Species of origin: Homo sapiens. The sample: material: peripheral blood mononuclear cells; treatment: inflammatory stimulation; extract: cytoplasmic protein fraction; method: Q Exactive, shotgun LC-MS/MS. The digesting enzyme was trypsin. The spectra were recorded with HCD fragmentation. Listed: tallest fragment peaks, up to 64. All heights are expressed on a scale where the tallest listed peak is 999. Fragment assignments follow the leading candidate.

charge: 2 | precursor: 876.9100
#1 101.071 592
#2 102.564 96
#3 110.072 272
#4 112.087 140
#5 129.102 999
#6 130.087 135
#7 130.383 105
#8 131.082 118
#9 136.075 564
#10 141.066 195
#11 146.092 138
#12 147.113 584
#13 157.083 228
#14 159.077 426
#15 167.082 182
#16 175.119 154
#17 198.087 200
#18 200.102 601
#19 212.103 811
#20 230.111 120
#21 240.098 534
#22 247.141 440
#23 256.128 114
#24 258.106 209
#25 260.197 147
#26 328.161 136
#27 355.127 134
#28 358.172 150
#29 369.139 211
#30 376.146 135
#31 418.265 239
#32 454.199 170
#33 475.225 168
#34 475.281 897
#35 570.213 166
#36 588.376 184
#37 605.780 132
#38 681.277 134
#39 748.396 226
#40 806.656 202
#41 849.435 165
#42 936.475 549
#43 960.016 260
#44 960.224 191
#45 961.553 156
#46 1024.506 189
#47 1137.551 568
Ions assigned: 147.113 y1 | 260.197 y2 | 418.265 y4 | 475.281 y5 | 588.376 y6 | 748.396 y7 | 849.435 y8 | 936.475 y9 | 1137.551 y11 | 159.077 b2 | 230.111 b3 | 358.172 b4 | 129.102 y1-H2O | 130.087 y1-NH3 | 141.066 b2-H2O | 212.103 b3-H2O | 131.082 a2 | 200.102 int(AQ) | 258.106 int(QQ[Deamidated]) | 101.071 immonium Q
Candidate peptides:
* ASAQQ[Deamidated]ENSSTC[Carbamidomethyl]IGSAIK (likely, 65%)
* ASAQQENSSTC[Carbamidomethyl]IGSAIK at M+1 (unlikely, 25%)
* ASAQ[Deamidated]QENSSTC[Carbamidomethyl]IGSAIK (unlikely, 5%)
Taxon: Homo sapiens
Measured neutral mass: 1751.805 Da